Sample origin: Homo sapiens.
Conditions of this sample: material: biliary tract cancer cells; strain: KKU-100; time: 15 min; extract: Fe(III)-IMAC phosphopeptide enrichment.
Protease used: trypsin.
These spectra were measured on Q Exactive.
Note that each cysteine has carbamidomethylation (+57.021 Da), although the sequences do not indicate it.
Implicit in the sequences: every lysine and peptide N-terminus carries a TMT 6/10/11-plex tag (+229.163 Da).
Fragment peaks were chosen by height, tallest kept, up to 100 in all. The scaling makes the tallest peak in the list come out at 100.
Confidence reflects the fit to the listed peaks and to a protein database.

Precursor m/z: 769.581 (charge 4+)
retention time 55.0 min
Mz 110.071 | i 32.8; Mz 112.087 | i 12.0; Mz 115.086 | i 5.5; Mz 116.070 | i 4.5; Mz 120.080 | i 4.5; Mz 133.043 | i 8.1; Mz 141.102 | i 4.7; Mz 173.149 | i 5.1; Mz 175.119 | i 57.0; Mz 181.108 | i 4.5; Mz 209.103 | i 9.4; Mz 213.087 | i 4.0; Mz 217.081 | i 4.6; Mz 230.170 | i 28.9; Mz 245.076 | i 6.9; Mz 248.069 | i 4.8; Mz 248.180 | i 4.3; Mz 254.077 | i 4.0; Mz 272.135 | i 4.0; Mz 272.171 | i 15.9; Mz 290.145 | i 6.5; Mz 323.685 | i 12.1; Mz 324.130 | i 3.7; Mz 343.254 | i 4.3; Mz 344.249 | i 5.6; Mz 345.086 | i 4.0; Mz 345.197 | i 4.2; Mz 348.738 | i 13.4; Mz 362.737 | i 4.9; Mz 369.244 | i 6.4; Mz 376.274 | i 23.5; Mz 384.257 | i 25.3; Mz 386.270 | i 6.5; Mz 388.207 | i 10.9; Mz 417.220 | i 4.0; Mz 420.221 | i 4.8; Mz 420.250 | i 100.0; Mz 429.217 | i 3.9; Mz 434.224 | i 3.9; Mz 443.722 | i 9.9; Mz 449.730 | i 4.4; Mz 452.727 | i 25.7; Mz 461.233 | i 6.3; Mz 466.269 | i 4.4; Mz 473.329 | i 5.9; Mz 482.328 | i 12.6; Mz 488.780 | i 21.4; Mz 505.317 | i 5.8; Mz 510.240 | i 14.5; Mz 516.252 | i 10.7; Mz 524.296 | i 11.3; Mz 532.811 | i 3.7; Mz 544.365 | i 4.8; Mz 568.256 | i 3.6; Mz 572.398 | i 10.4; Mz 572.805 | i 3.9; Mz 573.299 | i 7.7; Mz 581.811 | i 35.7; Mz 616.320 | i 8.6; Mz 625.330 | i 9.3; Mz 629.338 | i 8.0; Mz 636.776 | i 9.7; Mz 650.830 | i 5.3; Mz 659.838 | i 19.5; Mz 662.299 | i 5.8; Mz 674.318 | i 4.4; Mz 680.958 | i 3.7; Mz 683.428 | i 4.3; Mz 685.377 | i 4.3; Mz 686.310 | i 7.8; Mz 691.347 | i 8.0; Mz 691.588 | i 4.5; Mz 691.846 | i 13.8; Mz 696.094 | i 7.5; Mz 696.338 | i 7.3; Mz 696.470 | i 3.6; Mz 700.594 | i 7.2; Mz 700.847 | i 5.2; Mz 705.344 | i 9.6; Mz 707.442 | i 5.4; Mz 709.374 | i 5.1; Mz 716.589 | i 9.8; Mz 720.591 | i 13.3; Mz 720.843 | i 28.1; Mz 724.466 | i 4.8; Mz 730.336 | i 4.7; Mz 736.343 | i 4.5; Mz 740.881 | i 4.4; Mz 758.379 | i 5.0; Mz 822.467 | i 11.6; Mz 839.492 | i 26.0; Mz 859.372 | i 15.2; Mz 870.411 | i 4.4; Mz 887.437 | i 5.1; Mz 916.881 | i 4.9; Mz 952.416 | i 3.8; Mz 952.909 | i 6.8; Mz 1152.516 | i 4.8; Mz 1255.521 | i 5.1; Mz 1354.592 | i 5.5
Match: RLPQDHADSCVVS(ph)S(ph)DDEELSRDR 55% or RLPQDHADS(ph)CVVSS(ph)DDEELSRDR 20% or RLPQDHADS(ph)CVVS(ph)SDDEELSRDR 20%
Protein: E3 ubiquitin-protein ligase RNF4 (RNF4, P78317)
Position in protein: 82-104
Taxon: Homo sapiens
Peak labels for the first candidate: 175.119 [y1]; 290.145 [y2]; 323.685 [y5^2]; 388.207 [y6^2]; 452.727 [y7^2]; 510.240 [y8^2]; 700.594 [y17^3]; 386.270 [b1]; 724.466 [b4]; 362.737 [b4^2]; 839.492 [b5]; 420.250 [b5^2]; 488.780 [b6^2]; 524.296 [b7^2]; 581.811 [b8^2]; 625.330 [b9^2]; 417.220 [b9^3]; 705.344 [b10^2]; 272.135 [y2-H2O]; 429.217 [y3-NH3]; 516.252 [y4-NH3]; 629.338 [y5-NH3]; 758.379 [y6-NH3]; 443.722 [y7-H2O^2]; 482.328 [b2-NH3]; 707.442 [b4-NH3]; 822.467 [b5-NH3]; 572.805 [b8-H2O^2]; 573.299 [b8-NH3^2]; 616.320 [b9-H2O^2]; 696.338 [b10-H2O^2]; 696.470 [a4]; 181.108 [internal-HA-CO]; 209.103 [internal-HA]; 217.081 [internal-DE-CO]; 245.076 [internal-DE]; 248.069 [internal-SC]; 324.130 [internal-DHA]; 110.071 [immonium H]; 112.087 [immonium R-NH3]; 133.043 [immonium C(cam)]; 230.170 [intact tag]